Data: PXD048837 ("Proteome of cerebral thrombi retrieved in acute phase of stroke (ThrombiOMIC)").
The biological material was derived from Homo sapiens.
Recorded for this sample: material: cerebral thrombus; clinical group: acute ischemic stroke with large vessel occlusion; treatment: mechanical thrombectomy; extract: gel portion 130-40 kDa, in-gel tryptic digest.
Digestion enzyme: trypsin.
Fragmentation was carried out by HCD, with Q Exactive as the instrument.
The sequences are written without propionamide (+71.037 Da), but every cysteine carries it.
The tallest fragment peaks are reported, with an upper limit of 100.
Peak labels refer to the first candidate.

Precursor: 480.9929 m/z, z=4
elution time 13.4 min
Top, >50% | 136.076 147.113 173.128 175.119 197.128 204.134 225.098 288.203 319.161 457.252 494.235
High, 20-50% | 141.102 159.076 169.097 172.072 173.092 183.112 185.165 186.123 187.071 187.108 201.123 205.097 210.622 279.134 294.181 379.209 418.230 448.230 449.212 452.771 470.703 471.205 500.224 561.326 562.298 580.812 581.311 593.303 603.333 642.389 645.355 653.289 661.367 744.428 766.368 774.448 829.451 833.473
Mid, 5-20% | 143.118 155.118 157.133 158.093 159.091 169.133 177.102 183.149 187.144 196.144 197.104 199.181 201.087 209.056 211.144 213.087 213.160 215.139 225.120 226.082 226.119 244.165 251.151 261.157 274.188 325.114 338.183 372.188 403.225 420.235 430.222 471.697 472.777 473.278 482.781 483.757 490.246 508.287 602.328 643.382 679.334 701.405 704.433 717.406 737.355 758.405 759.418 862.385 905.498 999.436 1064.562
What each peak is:
y1 +K: 147.113
y2 +G: 204.134
y3 +D: 319.161
y4 +V: 418.230
y8: 862.385
y9 +H: 999.436
y9++: 500.224
y2-H2O: 186.123
y2-NH3: 187.108
b4-H2O: 448.230
b4-NH3: 449.212
b5-NH3: 562.298
b6-NH3: 661.367
b7-NH3: 774.448
b8-NH3: 905.498
b12-NH3++: 679.334
int(ISH): 338.183
Putative IDs:
* QISHLVIMHEEGEVDGK: 90%
Calculated mass: 1919.9411 Da | Explained intensity: 24% | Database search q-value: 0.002 | Protein match: Vinculin (VCL, P18206) | Residues: 19-35 | Measured neutral mass: 1919.942 Da | Residues the ladder does not order: Q1-M8, E10-E13